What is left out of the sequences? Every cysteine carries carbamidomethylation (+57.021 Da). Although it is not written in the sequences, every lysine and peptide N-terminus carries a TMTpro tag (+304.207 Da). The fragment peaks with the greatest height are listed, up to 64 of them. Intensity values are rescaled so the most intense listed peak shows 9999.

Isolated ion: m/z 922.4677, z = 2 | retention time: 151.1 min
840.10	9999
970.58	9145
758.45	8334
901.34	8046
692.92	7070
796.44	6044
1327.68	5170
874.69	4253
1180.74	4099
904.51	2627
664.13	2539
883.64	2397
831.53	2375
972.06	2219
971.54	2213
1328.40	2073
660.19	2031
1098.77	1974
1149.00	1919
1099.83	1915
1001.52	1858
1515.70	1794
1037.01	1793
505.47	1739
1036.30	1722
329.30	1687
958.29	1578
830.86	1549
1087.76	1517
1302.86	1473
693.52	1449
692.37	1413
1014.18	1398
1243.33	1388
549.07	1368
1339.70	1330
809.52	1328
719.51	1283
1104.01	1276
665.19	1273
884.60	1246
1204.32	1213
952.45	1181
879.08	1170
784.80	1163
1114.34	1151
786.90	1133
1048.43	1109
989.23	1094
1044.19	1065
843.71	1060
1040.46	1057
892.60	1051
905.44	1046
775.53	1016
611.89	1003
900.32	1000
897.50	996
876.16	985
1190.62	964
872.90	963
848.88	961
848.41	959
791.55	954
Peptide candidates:
* SIYQSSPLFGMYF, 0.99
Theoretical neutral mass: 1842.9187 Da
Error: +1.2 ppm
From protein: Mitochondrial amidoxime reducing component 2 (Mtarc2, Q922Q1)
Location: 307-319
Organism: Mus musculus
Precursor neutral mass: 1842.921 Da
Cleavage: one end was not made by the enzyme
Order not shown by the fragments: S1-I2, Y3-Q4, P7-L8, G10-M11, Y12-F13
Fragment annotation: 329.30 -> y2 | 505.47 -> b2 | 664.13 -> y5 | 665.19 -> y5+i | 796.44 -> b4 | 874.69 -> y7 | 883.64 -> b5 | 884.60 -> b5+i | 952.45 -> b6-H2O | 970.58 -> b6 | 971.54 -> b6+i | 1048.43 -> y9 | 1180.74 -> b8 | 1327.68 -> b9 | 1339.70 -> y11 | 1515.70 -> b11

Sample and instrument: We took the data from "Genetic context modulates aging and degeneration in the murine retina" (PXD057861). Derived from Mus musculus. Conditions of this sample: material: retina; mixed conditions: nine mouse strains at 4, 12 and 18 months, both sexes, plus pooled carrier channel. Protease for the digest: trypsin. Which instrument and fragmentation? Orbitrap Eclipse and CID. The fragment scans are low resolution (about ±0.5 m/z).